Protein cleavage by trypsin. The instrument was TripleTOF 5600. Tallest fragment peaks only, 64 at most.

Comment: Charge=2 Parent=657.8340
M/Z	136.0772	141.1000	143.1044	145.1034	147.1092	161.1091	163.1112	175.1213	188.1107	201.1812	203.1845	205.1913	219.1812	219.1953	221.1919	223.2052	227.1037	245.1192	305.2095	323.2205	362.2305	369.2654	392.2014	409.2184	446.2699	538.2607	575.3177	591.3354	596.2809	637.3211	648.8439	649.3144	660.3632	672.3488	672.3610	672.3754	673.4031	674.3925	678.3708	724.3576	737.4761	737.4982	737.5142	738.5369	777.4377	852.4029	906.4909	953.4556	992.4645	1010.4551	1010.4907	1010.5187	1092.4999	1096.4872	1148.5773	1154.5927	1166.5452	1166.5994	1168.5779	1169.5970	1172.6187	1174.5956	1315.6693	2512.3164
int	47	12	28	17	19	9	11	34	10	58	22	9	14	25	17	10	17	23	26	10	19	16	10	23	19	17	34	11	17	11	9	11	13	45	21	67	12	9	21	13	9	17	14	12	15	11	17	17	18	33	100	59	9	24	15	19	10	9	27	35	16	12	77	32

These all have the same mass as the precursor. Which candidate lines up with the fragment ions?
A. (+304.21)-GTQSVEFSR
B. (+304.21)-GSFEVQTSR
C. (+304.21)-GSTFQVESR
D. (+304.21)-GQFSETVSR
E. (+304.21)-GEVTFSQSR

(+304.21)-GTQSVEFSR, labeled A.

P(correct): 0.99
Fragment matches: 175.12 [y1], 305.21 [cleaved tag], 409.22 [y3], 678.37 [b4], 362.23 [b1], 953.46 [y8], 906.49 [b6], 538.26 [y4], 777.44 [b5], 660.36 [b4-H2O], 724.36 [y6], 591.34 [b3], 637.32 [y5], 648.84 [precursor-H2O++]